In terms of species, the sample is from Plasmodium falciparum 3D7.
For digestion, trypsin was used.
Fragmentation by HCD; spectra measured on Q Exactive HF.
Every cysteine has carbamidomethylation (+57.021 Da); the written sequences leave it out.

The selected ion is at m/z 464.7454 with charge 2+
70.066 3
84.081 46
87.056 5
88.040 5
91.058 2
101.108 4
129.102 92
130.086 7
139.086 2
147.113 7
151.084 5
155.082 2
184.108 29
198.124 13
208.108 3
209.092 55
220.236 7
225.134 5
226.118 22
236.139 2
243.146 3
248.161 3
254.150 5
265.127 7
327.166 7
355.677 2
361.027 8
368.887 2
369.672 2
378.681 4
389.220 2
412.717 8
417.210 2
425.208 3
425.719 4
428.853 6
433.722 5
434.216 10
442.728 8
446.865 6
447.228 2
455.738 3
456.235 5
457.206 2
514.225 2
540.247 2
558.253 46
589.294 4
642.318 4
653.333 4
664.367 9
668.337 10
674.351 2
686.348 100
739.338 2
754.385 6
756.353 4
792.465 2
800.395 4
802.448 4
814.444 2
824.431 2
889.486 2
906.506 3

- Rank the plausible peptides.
  1. KNQEPANK (confidence 0.90)

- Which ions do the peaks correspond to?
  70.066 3 immonium P
84.081 46 immonium K-NH3
87.056 5 immonium N
88.040 5 unassigned
91.058 2 unassigned
101.108 4 a1
129.102 92 y1-H2O
130.086 7 y1-NH3
139.086 2 unassigned
147.113 7 y1
151.084 5 unassigned
155.082 2 unassigned
184.108 29 unassigned
198.124 13 unassigned
208.108 3 unassigned
209.092 55 unassigned
220.236 7 unassigned
225.134 5 b2-H2O
226.118 22 b2-NH3
236.139 2 unassigned
243.146 3 b2
248.161 3 unassigned
254.150 5 unassigned
265.127 7 unassigned
327.166 7 unassigned
355.677 2 unassigned
361.027 8 unassigned
368.887 2 unassigned
369.672 2 unassigned
378.681 4 unassigned
389.220 2 unassigned
412.717 8 unassigned
417.210 2 unassigned
425.208 3 unassigned
425.719 4 unassigned
428.853 6 unassigned
433.722 5 unassigned
434.216 10 unassigned
442.728 8 unassigned
446.865 6 unassigned
447.228 2 unassigned
455.738 3 precursor-H2O²⁺
456.235 5 precursor-NH3²⁺
457.206 2 unassigned
514.225 2 unassigned
540.247 2 unassigned
558.253 46 unassigned
589.294 4 unassigned
642.318 4 unassigned
653.333 4 unassigned
664.367 9 unassigned
668.337 10 b6
674.351 2 unassigned
686.348 100 y6
739.338 2 unassigned
754.385 6 unassigned
756.353 4 unassigned
792.465 2 unassigned
800.395 4 y7
802.448 4 unassigned
814.444 2 unassigned
824.431 2 unassigned
889.486 2 unassigned
906.506 3 unassigned